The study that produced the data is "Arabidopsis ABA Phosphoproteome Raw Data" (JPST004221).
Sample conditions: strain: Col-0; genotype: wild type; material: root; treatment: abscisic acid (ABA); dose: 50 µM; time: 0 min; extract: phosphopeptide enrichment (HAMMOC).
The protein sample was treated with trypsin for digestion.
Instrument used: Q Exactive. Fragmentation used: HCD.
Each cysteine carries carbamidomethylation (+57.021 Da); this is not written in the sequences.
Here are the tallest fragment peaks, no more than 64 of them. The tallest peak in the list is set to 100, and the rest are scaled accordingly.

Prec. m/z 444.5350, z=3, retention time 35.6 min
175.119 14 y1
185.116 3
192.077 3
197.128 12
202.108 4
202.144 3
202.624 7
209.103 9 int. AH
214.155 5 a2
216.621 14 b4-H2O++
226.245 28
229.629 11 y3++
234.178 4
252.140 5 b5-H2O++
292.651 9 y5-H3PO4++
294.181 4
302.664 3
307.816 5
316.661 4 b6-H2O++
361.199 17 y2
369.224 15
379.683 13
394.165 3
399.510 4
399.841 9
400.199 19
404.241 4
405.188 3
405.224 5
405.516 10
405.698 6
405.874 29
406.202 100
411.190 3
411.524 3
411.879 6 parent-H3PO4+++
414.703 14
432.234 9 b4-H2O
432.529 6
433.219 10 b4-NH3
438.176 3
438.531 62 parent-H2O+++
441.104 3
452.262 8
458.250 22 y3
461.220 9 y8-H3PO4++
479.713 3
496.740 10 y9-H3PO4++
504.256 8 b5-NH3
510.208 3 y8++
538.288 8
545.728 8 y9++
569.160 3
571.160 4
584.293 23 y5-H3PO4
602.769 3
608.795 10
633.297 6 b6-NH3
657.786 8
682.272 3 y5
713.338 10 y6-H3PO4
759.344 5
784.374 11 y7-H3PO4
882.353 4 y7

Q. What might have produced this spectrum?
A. QLAHAEGS(+79.97)PWR
Chance of being right: 0.99
Close rivals: -

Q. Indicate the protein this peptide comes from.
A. OCEL domain-containing protein (Q9LU30), residues 316 to 326 (not unique: other genes encoding it, 3).